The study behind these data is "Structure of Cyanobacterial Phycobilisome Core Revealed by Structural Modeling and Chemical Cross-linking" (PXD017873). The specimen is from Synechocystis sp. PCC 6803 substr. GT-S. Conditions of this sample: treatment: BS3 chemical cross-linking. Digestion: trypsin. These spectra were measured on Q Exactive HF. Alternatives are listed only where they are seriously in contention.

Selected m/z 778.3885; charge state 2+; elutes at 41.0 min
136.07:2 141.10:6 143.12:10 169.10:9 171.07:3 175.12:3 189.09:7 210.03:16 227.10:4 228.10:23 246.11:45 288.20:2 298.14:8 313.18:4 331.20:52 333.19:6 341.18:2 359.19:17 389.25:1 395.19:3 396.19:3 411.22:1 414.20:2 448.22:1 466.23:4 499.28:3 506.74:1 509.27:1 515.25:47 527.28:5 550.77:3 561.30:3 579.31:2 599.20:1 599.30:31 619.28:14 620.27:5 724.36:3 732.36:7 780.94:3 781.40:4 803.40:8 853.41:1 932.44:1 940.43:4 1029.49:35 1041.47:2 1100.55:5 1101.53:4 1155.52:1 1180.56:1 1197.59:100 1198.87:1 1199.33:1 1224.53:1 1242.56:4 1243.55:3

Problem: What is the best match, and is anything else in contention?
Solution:
1) TSGIPAPEAIGNDASR [99%]

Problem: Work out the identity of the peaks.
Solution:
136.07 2 ?
141.10 6 internal PA-CO
143.12 10 ?
169.10 9 internal PA
171.07 3 b2-H2O
175.12 3 y1
189.09 7 b2
210.03 16 ?
227.10 4 internal PE
228.10 23 b3-H2O
246.11 45 b3
288.20 2 ?
298.14 8 internal APE
313.18 4 ?
331.20 52 a4
333.19 6 y3
341.18 2 b4-H2O
359.19 17 b4
389.25 1 ?
395.19 3 internal PAPE
396.19 3 ?
411.22 1 internal PEAI
414.20 2 ?
448.22 1 y4
466.23 4 internal PAPEA
499.28 3 a6
506.74 1 y10-NH3^2+
509.27 1 b6-H2O
515.25 47 y10^2+
527.28 5 b6
550.77 3 y11^2+
561.30 3 ?
579.31 2 internal PAPEAI
599.20 1 ?
599.30 31 y12^2+
619.28 14 y6
620.27 5 ?
724.36 3 ?
732.36 7 y7
780.94 3 ?
781.40 4 ?
803.40 8 y8
853.41 1 ?
932.44 1 y9
940.43 4 ?
1029.49 35 y10
1041.47 2 ?
1100.55 5 ?
1101.53 4 ?
1155.52 1 ?
1180.56 1 y12-NH3
1197.59 100 y12
1198.87 1 ?
1199.33 1 ?
1224.53 1 ?
1242.56 4 ?
1243.55 3 ?